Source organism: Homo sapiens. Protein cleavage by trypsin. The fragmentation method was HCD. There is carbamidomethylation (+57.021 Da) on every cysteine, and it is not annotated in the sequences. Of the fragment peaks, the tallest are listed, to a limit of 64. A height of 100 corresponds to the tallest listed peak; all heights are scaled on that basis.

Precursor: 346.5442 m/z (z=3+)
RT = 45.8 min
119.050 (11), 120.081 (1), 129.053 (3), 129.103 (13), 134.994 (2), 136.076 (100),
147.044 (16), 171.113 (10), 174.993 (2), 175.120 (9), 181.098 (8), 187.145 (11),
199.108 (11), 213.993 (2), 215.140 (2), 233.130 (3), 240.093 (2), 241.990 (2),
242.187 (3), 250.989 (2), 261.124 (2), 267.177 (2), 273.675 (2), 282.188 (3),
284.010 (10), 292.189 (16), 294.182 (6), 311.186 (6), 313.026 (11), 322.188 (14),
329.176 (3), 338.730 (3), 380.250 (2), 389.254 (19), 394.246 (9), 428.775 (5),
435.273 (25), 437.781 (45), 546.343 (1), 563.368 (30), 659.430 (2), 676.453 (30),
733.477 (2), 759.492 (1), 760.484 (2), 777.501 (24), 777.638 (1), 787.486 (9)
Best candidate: YPTLKLFR (tentative, 50%); else YPTLKIFR (tentative, 50%)
I/L variants: identical fragment masses.
Neutral mass: 1036.611 Da
Explained peaks (first sequence): 120.08: F immonium | 136.08: Y immonium | 171.11: internal-PT-CO | 175.12: y1 | 181.10: internal-PT-H2O | 187.15: internal-TL-CO | 199.11: internal-PT | 215.14: internal-TL | 233.13: a2 | 242.19: internal-LK | 261.12: b2 | 273.68: y4-NH3++ | 282.19: y4++ | 292.19: y7+++ | 322.19: y2 | 338.73: y5++ | 380.25: y6-H2O++ | 389.25: y6++ | 428.78: y7-H2O++ | 435.27: y3 | 437.78: y7++ | 546.34: y4-NH3 | 563.37: y4 | 659.43: y5-NH3 | 676.45: y5 | 759.49: y6-H2O | 777.50: y6